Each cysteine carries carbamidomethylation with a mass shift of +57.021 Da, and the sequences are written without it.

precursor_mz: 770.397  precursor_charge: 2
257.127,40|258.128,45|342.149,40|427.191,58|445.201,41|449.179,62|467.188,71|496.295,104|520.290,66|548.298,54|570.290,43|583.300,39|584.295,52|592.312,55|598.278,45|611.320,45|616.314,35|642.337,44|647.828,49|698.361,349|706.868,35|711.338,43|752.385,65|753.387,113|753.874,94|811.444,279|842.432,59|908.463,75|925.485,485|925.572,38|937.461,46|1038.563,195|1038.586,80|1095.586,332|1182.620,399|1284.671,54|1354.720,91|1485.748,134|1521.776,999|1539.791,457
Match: QGATSGLNLSDLHAR
Conf.: confident, 99%
Could also be: n/a
Chemical formula: C63H106N22O23
Calculated mass: 1538.7801 Da
Explained intensity: 61%
Observed mass: 1538.779 Da
Order taken from the database: Q1-G2, L12-H13, A14-R15
Ion assignments: 257.127 = b3+, 427.191 = b5-H2O+, 445.201 = b5+, 496.295 = y4+, 548.298 = y10++, 583.300 = y11-NH3++, 598.278 = b7-NH3+, 611.320 = y5+, 642.337 = y12++, 647.828 = b13++, 698.361 = y6+, 711.338 = b8-H2O+, 811.444 = y7+, 842.432 = b9+, 908.463 = y8-NH3+, 925.485 = y8+, 1038.563 = y9+, 1095.586 = y10+, 1182.620 = y11+, 1354.720 = y13+, 1539.791 = p+

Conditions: For digestion, trypsin was used. The peptides were measured on timsTOF Pro.